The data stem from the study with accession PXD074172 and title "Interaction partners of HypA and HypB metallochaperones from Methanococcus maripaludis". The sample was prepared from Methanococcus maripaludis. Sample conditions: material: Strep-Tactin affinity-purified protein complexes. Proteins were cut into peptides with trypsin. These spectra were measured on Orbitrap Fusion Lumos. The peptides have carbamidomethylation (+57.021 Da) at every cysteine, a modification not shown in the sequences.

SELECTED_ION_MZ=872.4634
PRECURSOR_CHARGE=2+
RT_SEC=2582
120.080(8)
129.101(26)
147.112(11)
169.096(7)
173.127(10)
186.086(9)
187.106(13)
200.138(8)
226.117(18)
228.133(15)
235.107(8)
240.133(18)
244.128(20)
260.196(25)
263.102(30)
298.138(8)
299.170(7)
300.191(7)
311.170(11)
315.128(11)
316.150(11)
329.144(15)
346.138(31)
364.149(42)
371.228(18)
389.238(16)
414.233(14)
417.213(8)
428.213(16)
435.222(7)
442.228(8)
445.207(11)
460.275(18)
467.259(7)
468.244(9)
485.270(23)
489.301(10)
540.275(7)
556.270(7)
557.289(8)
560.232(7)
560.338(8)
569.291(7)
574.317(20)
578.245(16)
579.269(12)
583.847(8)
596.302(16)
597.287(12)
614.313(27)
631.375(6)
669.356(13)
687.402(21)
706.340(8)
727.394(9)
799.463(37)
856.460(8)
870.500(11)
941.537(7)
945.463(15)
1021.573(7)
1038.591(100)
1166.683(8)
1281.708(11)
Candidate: FDTVDKPAAPAAATQLK
P(correct): 99%
Modified residues: none
Intensity explained: 60%
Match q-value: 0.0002
Source protein: S-layer protein (slp, Q6M088)
Species: Methanococcus maripaludis
Residues whose order the peaks leave open: F1-D2, P10-A11, T14-Q15
Annotated peaks: 1038.591: y11 | 364.149: b3 | 799.463: y8 | 346.138: b3-H2O | 263.102: b2 | 129.101: y1-H2O | 260.196: y2 | 244.128: internal-DK | 240.133: internal-PAA | 371.228: y3-NH3 | 578.245: b5 | 945.463: b9 | 414.233: internal-ATQL | 1281.708: y13 | 870.500: y9 | 316.150: internal-DTV | 311.170: internal-AAPA | 147.112: y1 | 445.207: b4-H2O | 489.301: y4 | 1166.683: y12 | 120.080: immonium F | 583.847: y12++ | 298.138: internal-DTV-H2O | 560.338: y5 | 706.340: b6 | 235.107: a2 | 169.096: internal-PA | 1021.573: y11-NH3 | 560.232: b5-H2O | 941.537: y10 | 540.275: internal-PAAATQ | 631.375: y6